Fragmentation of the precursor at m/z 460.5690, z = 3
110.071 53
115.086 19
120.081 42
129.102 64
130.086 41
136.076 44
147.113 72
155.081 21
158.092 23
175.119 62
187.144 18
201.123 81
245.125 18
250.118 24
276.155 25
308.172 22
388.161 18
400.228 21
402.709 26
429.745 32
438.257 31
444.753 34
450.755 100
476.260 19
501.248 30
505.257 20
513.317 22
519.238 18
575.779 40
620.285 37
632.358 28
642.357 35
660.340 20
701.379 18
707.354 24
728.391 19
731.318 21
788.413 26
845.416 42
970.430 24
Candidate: NGLHLPQDTQEK (almost certain)
Modified residues: none
Chemical formula: C58H94N18O21
Calculated monoisotopic mass: 1378.6841 Da
Precursor error: +0.8 ppm
Matched intensity: 33%
Bonds covered: 6 of 11
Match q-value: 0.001
From protein: Thimet oligopeptidase (Thop1, Q8C1A5)
Ions assigned: immonium H at 110.071, y1-H2O at 129.102, y1-NH3 at 130.086, y1 at 147.113, y2 at 276.155, internal-GLH at 308.172, internal-HLPQ at 476.260, y4 at 505.257, y5 at 620.285, b6 at 632.358, y6-NH3 at 731.318, y7 at 845.416

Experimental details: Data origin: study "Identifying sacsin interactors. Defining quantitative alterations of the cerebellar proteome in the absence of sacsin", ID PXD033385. The study's record names Homo sapiens and Mus musculus. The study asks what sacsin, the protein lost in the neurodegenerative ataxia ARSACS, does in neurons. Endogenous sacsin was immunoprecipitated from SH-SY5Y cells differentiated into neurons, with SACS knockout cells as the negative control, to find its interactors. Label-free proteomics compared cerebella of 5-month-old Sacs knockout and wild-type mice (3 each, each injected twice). Experimental condition: strain: C57BL/6; material: cerebellum; genotype: wild type; extract: whole tissue lysate (8 M urea); method: Orbitrap Exploris 480. The proteins were cleaved with trypsin. MS2 fragmentation method: HCD.